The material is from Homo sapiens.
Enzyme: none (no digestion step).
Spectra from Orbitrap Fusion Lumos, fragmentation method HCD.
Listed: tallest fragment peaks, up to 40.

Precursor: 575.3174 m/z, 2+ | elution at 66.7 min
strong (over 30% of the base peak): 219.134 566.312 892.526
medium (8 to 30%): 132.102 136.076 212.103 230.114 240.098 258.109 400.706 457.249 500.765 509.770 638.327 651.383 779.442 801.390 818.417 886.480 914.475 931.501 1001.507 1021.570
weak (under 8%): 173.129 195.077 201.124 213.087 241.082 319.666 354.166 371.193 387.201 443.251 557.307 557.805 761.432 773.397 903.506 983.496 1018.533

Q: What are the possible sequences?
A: {"QELQRYLSL": 0.99}

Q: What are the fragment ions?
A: y1+ at 132.102; immonium Y at 136.076; y2-H2O+ at 201.124; y2+ at 219.134; a2+ at 230.114; b2-H2O+ at 240.098; b2-NH3+ at 241.082; b2+ at 258.109; b5-NH3++ at 319.666; b3-NH3+ at 354.166; b3+ at 371.193; b6-H2O++ at 400.706; b7-H2O++ at 457.249; b8-H2O++ at 500.765; b8++ at 509.770; p-H2O++ at 566.312; b5-NH3+ at 638.327; y5+ at 651.383; y6-H2O+ at 761.432; y6+ at 779.442; b6-NH3+ at 801.390; b6+ at 818.417; y7+ at 892.526; a7+ at 903.506; b7-NH3+ at 914.475; b7+ at 931.501; b8-NH3+ at 1001.507; b8+ at 1018.533; y8+ at 1021.570